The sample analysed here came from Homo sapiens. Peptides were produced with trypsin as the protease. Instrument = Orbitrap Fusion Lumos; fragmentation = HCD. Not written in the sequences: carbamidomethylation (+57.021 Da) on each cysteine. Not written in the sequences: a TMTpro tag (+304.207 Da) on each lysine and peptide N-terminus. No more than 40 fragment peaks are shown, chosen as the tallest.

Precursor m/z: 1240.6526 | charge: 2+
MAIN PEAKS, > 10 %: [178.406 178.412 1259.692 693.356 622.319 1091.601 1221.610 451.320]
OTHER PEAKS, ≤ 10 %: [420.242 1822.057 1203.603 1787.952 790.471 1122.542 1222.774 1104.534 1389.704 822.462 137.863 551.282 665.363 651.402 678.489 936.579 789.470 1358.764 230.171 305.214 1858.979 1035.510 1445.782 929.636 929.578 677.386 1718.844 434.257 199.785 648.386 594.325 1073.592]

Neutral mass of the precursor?
In daltons, 2479.291, from (m/z − 1.00728) × 2.

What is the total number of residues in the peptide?
20 amino acid residues.

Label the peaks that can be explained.
451.320 = y1, 651.402 = y3, 822.462 = y5, 1091.601 = y8, 1259.692 = y10, 1358.764 = y11, 1445.782 = y12, 1787.952 = y16, 1858.979 = y17, 420.242 = b1, 551.282 = b2, 622.319 = b3, 693.356 = b4, 1035.510 = b8, 1122.542 = b9, 1221.610 = b10, 1389.704 = b12, 1073.592 = y8-H2O, 1104.534 = b9-H2O, 1203.603 = b10-H2O, 594.325 = a3, 665.363 = a4, 305.214 = cleaved tag

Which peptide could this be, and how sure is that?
{"DMAAPGTSSVPAPTAGNAEK": "near certain, 99%"}